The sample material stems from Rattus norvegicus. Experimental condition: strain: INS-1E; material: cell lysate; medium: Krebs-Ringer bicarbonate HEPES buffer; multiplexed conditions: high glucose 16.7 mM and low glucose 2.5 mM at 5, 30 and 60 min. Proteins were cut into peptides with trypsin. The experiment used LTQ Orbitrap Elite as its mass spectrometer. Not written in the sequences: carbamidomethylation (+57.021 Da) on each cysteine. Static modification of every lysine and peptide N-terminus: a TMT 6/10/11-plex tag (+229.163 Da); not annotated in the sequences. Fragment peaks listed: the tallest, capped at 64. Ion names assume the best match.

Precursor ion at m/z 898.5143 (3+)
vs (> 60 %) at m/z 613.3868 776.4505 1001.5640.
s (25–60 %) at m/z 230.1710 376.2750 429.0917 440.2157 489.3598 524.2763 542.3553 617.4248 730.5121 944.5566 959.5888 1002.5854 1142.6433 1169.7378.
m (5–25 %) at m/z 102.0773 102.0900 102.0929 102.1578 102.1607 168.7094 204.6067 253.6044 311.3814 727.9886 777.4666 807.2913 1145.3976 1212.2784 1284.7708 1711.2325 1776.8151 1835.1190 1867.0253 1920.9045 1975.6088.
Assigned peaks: y1 +K 376.2750; y2 +L 489.3598; y3 +Q 617.4248; y4 +L 730.5121; y6 +ND 959.5888; y8 +PI 1169.7378; b3 +LAQ 542.3553; b4 +A 613.3868; b5 +Y 776.4505; b7 +PA 944.5566; b8 +G 1001.5640; internal DPIN 440.2157; internal PPTLD 524.2763; cleaved tag 230.1710
First choice: LAQAYPAGPPTLDPINDLQLK
Assignment confidence: confident
Chemical formula: C118[13C]8H203N27[15N]2O35; Theoretical neutral mass: 2692.5205 Da; Share of listed intensity explained: 57%; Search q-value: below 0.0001; Order not fixed by the main ion series: L1-Q3, P6-A7, P9-D13, P14-I15, N16-D17